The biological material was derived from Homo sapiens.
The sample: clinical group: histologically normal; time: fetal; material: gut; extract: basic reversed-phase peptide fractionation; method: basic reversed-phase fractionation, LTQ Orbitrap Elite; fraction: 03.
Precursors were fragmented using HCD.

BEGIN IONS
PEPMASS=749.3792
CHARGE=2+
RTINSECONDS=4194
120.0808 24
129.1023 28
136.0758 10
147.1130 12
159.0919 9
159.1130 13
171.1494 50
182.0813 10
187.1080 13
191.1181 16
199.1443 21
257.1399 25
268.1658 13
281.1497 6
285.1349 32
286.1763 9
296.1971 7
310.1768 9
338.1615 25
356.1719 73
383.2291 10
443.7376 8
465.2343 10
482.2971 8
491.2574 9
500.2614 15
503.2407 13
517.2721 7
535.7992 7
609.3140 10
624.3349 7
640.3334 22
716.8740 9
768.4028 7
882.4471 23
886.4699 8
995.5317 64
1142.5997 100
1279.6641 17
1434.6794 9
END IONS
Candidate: AFHFLNRFPSVY
Conf.: 0.90
PTMs: none
Explained intensity: 70%
Backbone bonds with an ion: 9 of 11
From protein: Scavenger receptor cysteine-rich domain-containing protein DMBT1 (DMBT1, Q9UGM3)
Location: 2346-2357
Measured neutral mass: 1496.744 Da
Stretches of unproven order: A1-F2, P9-S10
Fragment ions:
mz,ion
182.0813,y1
281.1497,y2
465.2343,y4
768.4028,y6
882.4471,y7
995.5317,y8
1142.5997,y9
1279.6641,y10
640.3334,y10 2+
356.1719,b3
503.2407,b4
886.4699,b7
443.7376,b7 2+
517.2721,b8 2+
609.3140,b10 2+
338.1615,b3-H2O
191.1181,a2
159.1130,int SV-CO
187.1080,int SV
257.1399,int FH-CO
285.1349,int FH
120.0808,imm(F)
136.0758,imm(Y)